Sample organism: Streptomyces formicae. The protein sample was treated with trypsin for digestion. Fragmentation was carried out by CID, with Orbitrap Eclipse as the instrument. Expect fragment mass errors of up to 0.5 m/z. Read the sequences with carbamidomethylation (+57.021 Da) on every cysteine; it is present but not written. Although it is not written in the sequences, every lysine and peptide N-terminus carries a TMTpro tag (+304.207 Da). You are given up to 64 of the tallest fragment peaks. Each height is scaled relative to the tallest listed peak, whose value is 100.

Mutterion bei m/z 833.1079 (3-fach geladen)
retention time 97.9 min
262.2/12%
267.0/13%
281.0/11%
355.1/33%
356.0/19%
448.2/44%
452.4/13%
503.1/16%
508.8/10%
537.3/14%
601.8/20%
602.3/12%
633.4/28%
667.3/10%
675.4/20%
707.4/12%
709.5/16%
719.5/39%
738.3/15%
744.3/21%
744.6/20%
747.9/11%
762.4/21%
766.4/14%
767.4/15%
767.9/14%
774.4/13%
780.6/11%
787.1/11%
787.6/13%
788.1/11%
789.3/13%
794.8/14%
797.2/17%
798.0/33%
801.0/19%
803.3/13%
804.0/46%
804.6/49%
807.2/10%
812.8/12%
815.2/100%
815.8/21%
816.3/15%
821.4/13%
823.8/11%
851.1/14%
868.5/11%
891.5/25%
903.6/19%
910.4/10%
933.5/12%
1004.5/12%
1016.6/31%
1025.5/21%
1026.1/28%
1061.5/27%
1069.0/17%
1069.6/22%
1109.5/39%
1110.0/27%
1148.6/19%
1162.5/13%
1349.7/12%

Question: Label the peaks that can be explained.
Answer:
m/z 262.2: y_2
m/z 448.2: y_4
m/z 633.4: y_6
m/z 762.4: y_7
m/z 891.5: y_8
m/z 1004.5: y_9
m/z 1061.5: y_10
m/z 1148.6: y_11
m/z 798.0: y_15(2+)
m/z 903.6: b_6
m/z 1016.6: b_7
m/z 1349.7: b_10
m/z 675.4: b_10(2+)
m/z 804.0: b_13(2+)
m/z 868.5: b_14(2+)
m/z 933.5: b_15(2+)
m/z 1025.5: b_17(2+)
m/z 1069.0: b_18(2+)
m/z 1109.5: b_19-H2O(2+)

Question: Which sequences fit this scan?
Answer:
1. EIGSIVLGEFSGIEEGQSVSR [secure]

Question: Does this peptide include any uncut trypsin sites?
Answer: Missed sites: 0.

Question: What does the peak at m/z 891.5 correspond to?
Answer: The identity of the m/z 891.5 peak is y_8: the last 8 residues (EEGQSVSR), charge 1+.

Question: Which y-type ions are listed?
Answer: y2, y4, y6, y7, y8, y9, y10, y11 and y15.

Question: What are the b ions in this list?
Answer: b6, b7, b10, b13, b14, b15, b17 and b18.